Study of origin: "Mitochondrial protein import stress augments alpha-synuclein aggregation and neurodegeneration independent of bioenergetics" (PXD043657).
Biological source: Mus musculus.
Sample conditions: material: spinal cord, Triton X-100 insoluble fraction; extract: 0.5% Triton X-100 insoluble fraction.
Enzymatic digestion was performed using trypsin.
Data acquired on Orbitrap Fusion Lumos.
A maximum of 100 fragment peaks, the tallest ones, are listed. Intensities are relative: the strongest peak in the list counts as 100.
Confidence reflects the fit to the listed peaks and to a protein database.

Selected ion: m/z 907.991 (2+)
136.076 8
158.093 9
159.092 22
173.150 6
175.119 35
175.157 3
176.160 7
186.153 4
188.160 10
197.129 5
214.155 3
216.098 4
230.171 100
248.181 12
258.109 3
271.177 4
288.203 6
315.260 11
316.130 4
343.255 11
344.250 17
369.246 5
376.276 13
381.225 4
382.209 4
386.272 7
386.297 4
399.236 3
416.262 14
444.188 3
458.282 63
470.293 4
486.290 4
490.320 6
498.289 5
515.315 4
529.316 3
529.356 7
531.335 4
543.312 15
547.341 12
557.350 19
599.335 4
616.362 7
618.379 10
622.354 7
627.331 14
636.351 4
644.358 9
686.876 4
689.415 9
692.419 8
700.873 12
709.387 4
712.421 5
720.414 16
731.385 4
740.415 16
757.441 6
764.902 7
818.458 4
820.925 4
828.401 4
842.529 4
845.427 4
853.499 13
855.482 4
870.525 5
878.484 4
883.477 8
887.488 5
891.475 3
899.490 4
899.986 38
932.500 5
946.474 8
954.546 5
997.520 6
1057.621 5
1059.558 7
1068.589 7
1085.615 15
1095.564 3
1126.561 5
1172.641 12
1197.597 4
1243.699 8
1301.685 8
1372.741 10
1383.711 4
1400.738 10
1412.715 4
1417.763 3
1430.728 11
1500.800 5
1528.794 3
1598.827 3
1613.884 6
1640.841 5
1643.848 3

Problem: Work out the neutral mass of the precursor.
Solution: 1813.967 Da, found by subtracting 1.00728 from the m/z and multiplying the difference by 2.

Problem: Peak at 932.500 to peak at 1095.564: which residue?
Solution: The gap comes to 163.064. The residue that fits is tyrosine (Y), residue mass 163.063.

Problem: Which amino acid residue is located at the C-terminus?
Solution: The residue is lysine (K).

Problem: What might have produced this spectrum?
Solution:
* (tmt)-IN(deam)VYYNEAAGNK(tmt) | 0.99

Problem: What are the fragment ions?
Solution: 376.276 is y1; 490.320 is y2; 547.341 is y3; 618.379 is y4; 689.415 is y5; 818.458 is y6; 932.500 is y7; 1095.564 is y8; 343.255 is b1; 458.282 is b2; 557.350 is b3; 720.414 is b4; 883.477 is b5; 997.520 is b6; 1126.561 is b7; 1197.597 is b8; 315.260 is a1; 529.356 is a3; 692.419 is a4; 855.482 is a5; 136.076 is imm(Y); 230.171 is cleaved tag

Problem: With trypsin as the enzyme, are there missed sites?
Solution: Count: 0.

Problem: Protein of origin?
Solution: Tubulin beta-2A chain (Tubb2a, Q7TMM9), residues 47 to 58.

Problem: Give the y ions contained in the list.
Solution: y1, y2, y3, y4, y5, y6, y7 and y8.